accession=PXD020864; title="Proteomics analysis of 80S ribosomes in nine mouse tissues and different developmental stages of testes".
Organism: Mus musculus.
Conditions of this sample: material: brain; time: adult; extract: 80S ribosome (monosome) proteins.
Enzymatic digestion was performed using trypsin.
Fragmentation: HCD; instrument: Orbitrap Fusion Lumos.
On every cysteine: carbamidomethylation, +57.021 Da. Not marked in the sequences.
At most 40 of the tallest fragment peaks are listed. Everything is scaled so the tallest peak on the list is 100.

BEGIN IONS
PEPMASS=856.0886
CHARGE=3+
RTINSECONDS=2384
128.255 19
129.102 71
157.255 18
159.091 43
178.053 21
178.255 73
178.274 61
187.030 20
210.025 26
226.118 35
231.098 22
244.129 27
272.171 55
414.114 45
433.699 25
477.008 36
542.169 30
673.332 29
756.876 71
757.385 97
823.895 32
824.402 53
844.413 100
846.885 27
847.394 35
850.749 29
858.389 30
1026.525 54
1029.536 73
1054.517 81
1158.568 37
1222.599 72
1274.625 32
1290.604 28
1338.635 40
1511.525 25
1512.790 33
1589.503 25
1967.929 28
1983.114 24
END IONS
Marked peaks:
159.091,imm(W)
231.098,b2
756.876,y13++
757.385,y6
844.413,y7
858.389,b8
1026.525,a10
1029.536,y9
1054.517,b10
1158.568,y10
1222.599,b12
Suggested sequence: ETSPTRGEPVPAWEGKSPEQEVR
Confidence in the match: strong
Modifications: none
Chemical formula: C110H172N32O39
Share of listed intensity explained: 40%
Backbone bonds with an ion: 8 of 22
Protein: Microtubule-associated protein 1A (Map1a, Q9QYR6)
Location: 1632-1654
Species: Mus musculus
Neutral mass: 2565.244 Da